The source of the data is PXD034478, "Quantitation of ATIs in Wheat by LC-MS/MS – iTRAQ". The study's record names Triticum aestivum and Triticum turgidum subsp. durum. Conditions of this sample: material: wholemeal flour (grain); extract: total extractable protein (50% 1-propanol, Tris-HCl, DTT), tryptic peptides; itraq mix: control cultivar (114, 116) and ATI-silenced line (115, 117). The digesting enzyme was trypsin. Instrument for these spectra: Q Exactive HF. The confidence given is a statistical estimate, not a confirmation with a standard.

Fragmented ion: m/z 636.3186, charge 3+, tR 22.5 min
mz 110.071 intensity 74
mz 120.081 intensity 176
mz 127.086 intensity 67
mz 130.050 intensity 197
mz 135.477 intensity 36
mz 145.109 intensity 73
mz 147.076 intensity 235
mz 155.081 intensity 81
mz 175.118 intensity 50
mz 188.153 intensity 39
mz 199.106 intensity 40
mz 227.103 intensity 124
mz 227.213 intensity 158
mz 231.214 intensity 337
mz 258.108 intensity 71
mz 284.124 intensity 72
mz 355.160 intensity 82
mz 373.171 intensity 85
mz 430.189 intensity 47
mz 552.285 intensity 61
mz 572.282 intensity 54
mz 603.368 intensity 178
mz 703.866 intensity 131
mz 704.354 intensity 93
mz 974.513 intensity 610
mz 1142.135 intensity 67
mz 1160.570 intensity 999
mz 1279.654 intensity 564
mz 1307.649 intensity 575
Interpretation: [iTRAQ4plex]-AK[iTRAQ4plex]DQQDEGFVAGPEQ
Conf.: 99%
Not ruled out: nothing close
Mods: an iTRAQ 4-plex tag on the N-terminus and an iTRAQ 4-plex tag on K2
Theoretical neutral mass: 1905.9312 Da
Explained intensity: 85%
Bond coverage: 9 of 14
Precursor neutral mass: 1905.934 Da
Residues whose order the peaks leave open: A1-D3, Q4-D6, P13-E14
Annotated peaks:
mz 110.071 intensity 74 "?"
mz 120.081 intensity 176 "imm F"
mz 127.086 intensity 67 "GP-CO internal"
mz 130.050 intensity 197 "y1-NH3"
mz 135.477 intensity 36 "?"
mz 145.109 intensity 73 "whole tag"
mz 147.076 intensity 235 "y1"
mz 155.081 intensity 81 "GP internal"
mz 175.118 intensity 50 "?"
mz 188.153 intensity 39 "a1"
mz 199.106 intensity 40 "PE-CO internal"
mz 227.103 intensity 124 "PE internal"
mz 227.213 intensity 158 "?"
mz 231.214 intensity 337 "?"
mz 258.108 intensity 71 "y2-H2O"
mz 284.124 intensity 72 "GPE internal"
mz 355.160 intensity 82 "y3-H2O"
mz 373.171 intensity 85 "y3"
mz 430.189 intensity 47 "y4"
mz 552.285 intensity 61 "b7^2"
mz 572.282 intensity 54 "b8-NH3^2"
mz 603.368 intensity 178 "b3"
mz 703.866 intensity 131 "b10^2"
mz 704.354 intensity 93 "?"
mz 974.513 intensity 610 "b6"
mz 1142.135 intensity 67 "?"
mz 1160.570 intensity 999 "b8"
mz 1279.654 intensity 564 "a9"
mz 1307.649 intensity 575 "b9"